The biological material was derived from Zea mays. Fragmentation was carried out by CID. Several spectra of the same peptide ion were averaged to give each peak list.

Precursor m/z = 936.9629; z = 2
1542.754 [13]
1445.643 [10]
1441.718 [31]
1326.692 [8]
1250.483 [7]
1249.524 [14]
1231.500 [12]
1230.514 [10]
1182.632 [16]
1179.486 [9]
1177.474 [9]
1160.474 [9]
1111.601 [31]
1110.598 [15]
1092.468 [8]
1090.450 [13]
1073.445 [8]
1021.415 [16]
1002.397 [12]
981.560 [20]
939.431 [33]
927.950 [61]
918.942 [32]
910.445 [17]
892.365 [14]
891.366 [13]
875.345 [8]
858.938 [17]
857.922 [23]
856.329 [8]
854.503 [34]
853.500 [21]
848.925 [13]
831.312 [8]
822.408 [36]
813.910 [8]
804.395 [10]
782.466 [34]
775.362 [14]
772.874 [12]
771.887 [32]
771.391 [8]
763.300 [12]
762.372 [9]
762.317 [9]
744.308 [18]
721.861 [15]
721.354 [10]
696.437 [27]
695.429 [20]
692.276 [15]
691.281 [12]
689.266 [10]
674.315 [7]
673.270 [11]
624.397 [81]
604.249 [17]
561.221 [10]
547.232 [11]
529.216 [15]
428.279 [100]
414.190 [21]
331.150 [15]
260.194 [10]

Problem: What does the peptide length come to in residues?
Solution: Residues: 20.

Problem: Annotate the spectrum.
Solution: 260.194 is y2; 428.279 is y4; 624.397 is y6; 695.429 is y7; 782.466 is y8; 853.500 is y9; 1111.601 is y11; 1182.632 is y12; 1326.692 is y14; 1441.718 is y15; 721.354 is y15²⁺; 1542.754 is y16; 771.887 is y16²⁺; 822.408 is y17²⁺; 857.922 is y18²⁺; 331.150 is b4; 547.232 is b6; 604.249 is b7; 691.281 is b8; 762.317 is b9; 891.366 is b10; 1249.524 is b14; 1445.643 is b16; 813.910 is y17-NH3²⁺; 848.925 is y18-H2O²⁺; 414.190 is b5-H2O; 529.216 is b6-H2O; 673.270 is b8-H2O; 744.308 is b9-H2O; 1002.397 is b11-H2O; 1073.445 is b12-H2O; 1160.474 is b13-H2O; 1231.500 is b14-H2O; 927.950 is p-H2O²⁺; 721.861 is y15²⁺ M+1; 892.365 is b10 M+1

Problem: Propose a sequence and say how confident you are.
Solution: GTATTN[+0.9840]GSAEQ[+0.9840]ASAPVPALK
Probability correct: 99%

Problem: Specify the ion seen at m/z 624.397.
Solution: m/z 624.397: y6, the last 6 residues (PVPALK), charge 1+.

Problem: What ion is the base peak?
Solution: The peak at m/z 428.279 is the ion y4, which here means the last 4 residues (PALK), charge 1+.

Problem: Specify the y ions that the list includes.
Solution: y2, y4, y6, y7, y8, y9, y11, y12, y14, y15, y16, y17 and y18.

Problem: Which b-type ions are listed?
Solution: b4, b6, b7, b8, b9, b10, b14 and b16.